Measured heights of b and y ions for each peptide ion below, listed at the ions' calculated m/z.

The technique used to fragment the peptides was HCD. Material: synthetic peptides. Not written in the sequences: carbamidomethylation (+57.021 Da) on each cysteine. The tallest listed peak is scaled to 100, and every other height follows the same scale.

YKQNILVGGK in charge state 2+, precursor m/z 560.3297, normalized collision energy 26
147.113   7.0 [y1]
204.134   2.0 [y2]
261.156   32.0 [y3]
292.166   45.0 [b2]
360.224   11.0 [y4]
420.224   14.0 [b3]
473.308   14.0 [y5]
478.798   34.0 [y9^2]
586.392   6.0 [y6]
647.351   7.0 [b5]
700.435   26.0 [y7]
760.435   8.0 [b6]
828.494   100.0 [y8]
859.504   13.0 [b7]
973.547   3.0 [b9]

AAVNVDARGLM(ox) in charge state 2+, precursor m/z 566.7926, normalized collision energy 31
143.081   25.0 [b2]
166.053   21.0 [y1]
242.150   22.0 [b3]
279.137   2.0 [y2]
336.159   3.0 [y3]
356.193   22.0 [b4]
389.200   3.0 [y7^2]
446.221   5.0 [y8^2]
455.261   9.0 [b5]
492.260   8.0 [y4]
495.755   9.0 [y9^2]
563.297   34.0 [y5]
678.324   100.0 [y6]
777.392   45.0 [y7]
797.426   3.0 [b8]
854.448   2.0 [b9]
891.435   78.0 [y8]
967.532   6.0 [b10]
990.504   10.0 [y9]

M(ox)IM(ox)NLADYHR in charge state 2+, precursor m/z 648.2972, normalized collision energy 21
175.119   46.0 [y1]
261.127   32.0 [b2]
408.162   37.0 [b3]
475.241   45.0 [y3]
518.237   37.0 [y8^2]
590.268   48.0 [y4]
635.289   89.0 [b5]
661.305   88.0 [y5]
706.326   32.0 [b6]
821.353   35.0 [b7]
888.432   43.0 [y7]
1035.468   100.0 [y8]
1121.475   25.0 [b9]

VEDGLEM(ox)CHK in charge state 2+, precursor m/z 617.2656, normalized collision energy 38
147.113   24.7 [y1]
229.118   100.0 [b2]
284.172   76.6 [y2]
344.145   18.5 [b3]
360.644   7.4 [y5^2]
401.167   9.9 [b4]
417.186   9.9 [y6^2]
444.202   65.4 [y3]
445.697   28.4 [y7^2]
503.210   18.5 [y8^2]
544.213   3.7 [b9^2]
567.731   6.2 [y9^2]
591.238   46.9 [y4]
720.280   69.1 [y5]
833.364   14.8 [y6]
890.386   46.9 [y7]
1005.413   58.0 [y8]
1134.455   13.6 [y9]

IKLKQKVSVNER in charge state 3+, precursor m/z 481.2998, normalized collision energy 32
175.119   15.0 [y1]
242.186   24.0 [b2]
304.162   2.0 [y2]
355.270   4.0 [b3]
416.238   2.0 [y7^2]
418.204   15.0 [y3]
419.797   7.0 [b7^2]
463.313   2.0 [b8^2]
480.267   6.0 [y8^2]
483.365   1.0 [b4]
517.273   16.0 [y4]
544.315   31.0 [y9^2]
600.857   54.0 [y10^2]
604.305   100.0 [y5]
611.424   2.0 [b5]
664.904   48.0 [y11^2]
703.373   43.0 [y6]
739.519   3.0 [b6]
831.468   27.0 [y7]
959.527   26.0 [y8]
1087.622   2.0 [y9]

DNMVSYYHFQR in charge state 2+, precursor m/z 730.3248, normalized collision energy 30
175.119   6.0 [y1]
230.077   79.0 [b2]
303.178   6.0 [y2]
361.118   43.0 [b3]
375.688   1.0 [y5^2]
450.246   13.0 [y3]
457.219   3.0 [y6^2]
460.186   6.0 [b4]
500.735   13.0 [y7^2]
547.218   2.0 [b5]
550.270   9.0 [y8^2]
587.305   21.0 [y4]
615.790   7.0 [y9^2]
672.811   3.0 [y10^2]
750.368   27.0 [y5]
913.432   22.0 [y6]
1000.464   100.0 [y7]
1010.404   3.0 [b8]
1099.532   33.0 [y8]
1230.572   7.0 [y9]

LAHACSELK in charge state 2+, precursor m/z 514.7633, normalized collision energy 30
147.113   26.0 [y1]
185.128   3.0 [b2]
260.197   15.0 [y2]
322.187   28.0 [b3]
393.224   6.0 [b4]
422.703   100.0 [y7^2]
458.221   29.0 [y8^2]
553.255   2.0 [b5]
636.302   11.0 [y5]
707.339   31.0 [y6]
769.330   19.0 [b7]
844.398   11.0 [y7]
882.414   10.0 [b8]
915.435   3.0 [y8]

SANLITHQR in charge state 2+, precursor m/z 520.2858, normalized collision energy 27
159.076   13.0 [b2]
175.119   6.0 [y1]
273.119   41.0 [b3]
303.178   13.0 [y2]
327.688   4.0 [y5^2]
384.230   10.0 [y6^2]
386.203   42.0 [b4]
440.236   22.0 [y3]
441.251   62.0 [y7^2]
476.770   12.0 [y8^2]
499.287   9.0 [b5]
541.284   100.0 [y4]
600.335   3.0 [b6]
654.368   81.0 [y5]
737.394   4.0 [b7]
767.452   24.0 [y6]
865.453   4.0 [b8]
881.495   19.0 [y7]

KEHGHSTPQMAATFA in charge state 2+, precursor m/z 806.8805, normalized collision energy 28
237.123   34.6 [y2]
338.171   10.3 [y3]
395.204   6.4 [b3]
501.741   28.2 [b9^2]
567.261   38.5 [b10^2]
589.284   14.1 [b5]
602.780   76.9 [b11^2]
638.299   82.0 [b12^2]
676.316   9.0 [b6]
688.822   100.0 [b13^2]
739.344   6.4 [y7]
762.357   41.0 [b14^2]
777.364   25.6 [b7]
836.397   14.1 [y8]
1002.475   15.4 [b9]
1133.516   17.9 [b10]
1204.553   11.5 [b11]
1275.590   16.7 [b12]